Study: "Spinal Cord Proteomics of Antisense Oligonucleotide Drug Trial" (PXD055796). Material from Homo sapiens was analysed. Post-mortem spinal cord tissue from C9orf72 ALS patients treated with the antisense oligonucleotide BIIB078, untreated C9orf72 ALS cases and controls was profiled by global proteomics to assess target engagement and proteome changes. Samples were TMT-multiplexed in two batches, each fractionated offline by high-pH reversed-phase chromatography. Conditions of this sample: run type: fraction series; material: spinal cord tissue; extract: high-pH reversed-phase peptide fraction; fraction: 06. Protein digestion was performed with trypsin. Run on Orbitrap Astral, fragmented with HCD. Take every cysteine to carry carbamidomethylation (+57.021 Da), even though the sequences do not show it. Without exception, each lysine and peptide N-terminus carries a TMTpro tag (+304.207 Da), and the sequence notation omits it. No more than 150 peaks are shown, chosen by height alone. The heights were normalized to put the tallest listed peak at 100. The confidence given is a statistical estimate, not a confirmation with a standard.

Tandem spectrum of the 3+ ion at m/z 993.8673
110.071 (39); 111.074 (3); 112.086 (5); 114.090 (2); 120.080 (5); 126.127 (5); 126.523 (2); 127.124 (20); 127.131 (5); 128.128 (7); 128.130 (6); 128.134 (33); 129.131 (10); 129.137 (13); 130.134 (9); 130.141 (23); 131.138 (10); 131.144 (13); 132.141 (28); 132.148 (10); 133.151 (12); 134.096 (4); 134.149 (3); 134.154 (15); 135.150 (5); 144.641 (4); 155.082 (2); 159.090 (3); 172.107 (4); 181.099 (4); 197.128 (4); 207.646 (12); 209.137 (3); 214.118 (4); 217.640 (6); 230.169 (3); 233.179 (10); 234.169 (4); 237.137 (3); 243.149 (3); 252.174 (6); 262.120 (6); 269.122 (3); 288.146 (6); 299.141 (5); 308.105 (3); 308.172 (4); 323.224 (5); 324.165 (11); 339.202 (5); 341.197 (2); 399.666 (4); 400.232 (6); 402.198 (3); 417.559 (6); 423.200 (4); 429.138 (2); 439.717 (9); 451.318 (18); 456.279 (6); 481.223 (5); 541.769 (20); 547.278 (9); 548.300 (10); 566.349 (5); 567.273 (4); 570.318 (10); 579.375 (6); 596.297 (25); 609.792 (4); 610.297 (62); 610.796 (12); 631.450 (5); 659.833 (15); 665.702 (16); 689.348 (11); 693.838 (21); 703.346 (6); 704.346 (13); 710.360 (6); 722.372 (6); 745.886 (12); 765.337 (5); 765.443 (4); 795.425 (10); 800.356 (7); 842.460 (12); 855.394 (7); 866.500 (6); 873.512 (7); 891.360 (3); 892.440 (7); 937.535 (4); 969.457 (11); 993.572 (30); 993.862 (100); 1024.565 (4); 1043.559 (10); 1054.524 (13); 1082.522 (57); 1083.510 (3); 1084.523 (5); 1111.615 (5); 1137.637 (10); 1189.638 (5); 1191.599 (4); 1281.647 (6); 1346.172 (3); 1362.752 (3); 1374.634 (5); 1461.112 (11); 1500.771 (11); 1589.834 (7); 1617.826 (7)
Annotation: 451.32 is y1 +K, 579.38 is y2 +Q, 765.44 is y4 +GE, 866.50 is y5 +T, 937.54 is y6 +A, 1024.57 is y7 +S, 1137.64 is y8 +L, 1362.75 is y10 +PQ, 548.30 is b2 +EN, 855.39 is b4 +FC, 969.46 is b5 +N, 1082.52 is b6 +I, 610.30 is b7 2+ +H, 659.83 is b8 2+ +V, 703.35 is b9 2+ +S, 1617.83 is b11 +LV, 1500.77 is b10-H2O, 1589.83 is a11, 993.86 is parent 3+, 324.17 is internal HVS, 339.20 is internal PQL, 110.07 is immonium H, 120.08 is immonium F, 126.13 is tag reporter, 127.12 is tag reporter, 127.13 is tag reporter, 128.13 is tag reporter, 128.13 is tag reporter, 128.13 is tag reporter, 129.13 is tag reporter, 129.14 is tag reporter, 130.13 is tag reporter, 130.14 is tag reporter, 131.14 is tag reporter, 131.14 is tag reporter, 132.14 is tag reporter, 132.15 is tag reporter, 133.15 is tag reporter, 134.15 is tag reporter, 134.15 is tag reporter, 135.15 is tag reporter, 111.07 is immonium H iso1, 610.80 is b7 2+ iso1
Proposed peptide: ENFCNIHVSLVPQLSATGEQK (0.99)
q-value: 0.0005
Neutral mass: 2978.580 Da